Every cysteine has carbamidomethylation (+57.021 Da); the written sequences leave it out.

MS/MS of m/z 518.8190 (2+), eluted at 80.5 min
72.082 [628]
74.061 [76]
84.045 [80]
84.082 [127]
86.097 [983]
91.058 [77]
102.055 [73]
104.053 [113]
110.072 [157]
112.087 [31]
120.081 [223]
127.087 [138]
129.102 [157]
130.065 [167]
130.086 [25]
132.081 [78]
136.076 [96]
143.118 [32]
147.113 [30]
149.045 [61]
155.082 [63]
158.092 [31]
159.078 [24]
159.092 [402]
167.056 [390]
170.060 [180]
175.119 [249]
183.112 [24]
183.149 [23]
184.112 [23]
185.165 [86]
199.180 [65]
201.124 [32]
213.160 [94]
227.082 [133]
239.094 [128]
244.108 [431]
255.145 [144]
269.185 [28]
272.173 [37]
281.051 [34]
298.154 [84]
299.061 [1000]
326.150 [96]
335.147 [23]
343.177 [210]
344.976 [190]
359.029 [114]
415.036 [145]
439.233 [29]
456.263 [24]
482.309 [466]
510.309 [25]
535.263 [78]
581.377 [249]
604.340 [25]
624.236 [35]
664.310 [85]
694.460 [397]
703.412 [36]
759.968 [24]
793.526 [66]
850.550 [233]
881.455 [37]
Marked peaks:
175.119,y1 +R
272.173,y2 +P
482.309,y4 +PL
581.377,y5 +V
694.460,y6 +I
793.526,y7 +V
850.550,y8 +G
244.108,b2 +WG
343.177,b3 +V
456.263,b4 +I
158.092,y1-17
255.145,y2-17
510.309,parent-17^2+
185.165,internal VI-28
213.160,internal VI
72.082,imm(V)
86.097,imm(L/I)
112.087,imm(R-17)
159.092,imm(W)
Call: WGVIVPLPR (very strong, 99%)
Precursor error: +0.5 ppm; Share of listed intensity explained: 50%; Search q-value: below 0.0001; Taxon: Myxococcus xanthus; Observed mass: 1035.623 Da

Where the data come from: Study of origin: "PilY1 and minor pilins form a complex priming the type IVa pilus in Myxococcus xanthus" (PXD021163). Source species: Myxococcus xanthus DK 1622. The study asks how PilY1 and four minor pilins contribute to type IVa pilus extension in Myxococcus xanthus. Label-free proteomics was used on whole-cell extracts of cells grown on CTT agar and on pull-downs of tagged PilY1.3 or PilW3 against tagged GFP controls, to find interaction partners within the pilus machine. Experimental condition: strain: DK1622 derivative. The protein sample was treated with trypsin for digestion. Data acquired on Q Exactive.